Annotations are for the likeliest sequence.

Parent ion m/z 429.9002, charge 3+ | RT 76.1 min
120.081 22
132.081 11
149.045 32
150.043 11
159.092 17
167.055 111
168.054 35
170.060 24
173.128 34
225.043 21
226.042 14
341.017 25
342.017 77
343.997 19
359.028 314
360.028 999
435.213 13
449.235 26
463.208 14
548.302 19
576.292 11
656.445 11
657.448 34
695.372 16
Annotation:
449.235	y5
548.302	y6 +V
695.372	y7 +F
120.081	F immonium
159.092	W immonium
Best hit: WGVHLFVGGTSK, probability 0.90
Mods: none; Calculated mass: 1286.6772 Da; Intensity explained: 5%; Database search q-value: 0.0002; Species: Phaffia rhodozyma; Measured neutral mass: 1286.679 Da; Order taken from the database: W1-L5, G8-K12

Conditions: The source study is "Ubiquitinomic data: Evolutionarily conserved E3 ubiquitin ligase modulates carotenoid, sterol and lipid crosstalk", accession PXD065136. Sampled organism(s): Phaffia rhodozyma. Proteins were cut into peptides with trypsin. Run on Q Exactive HF-X, fragmented with HCD.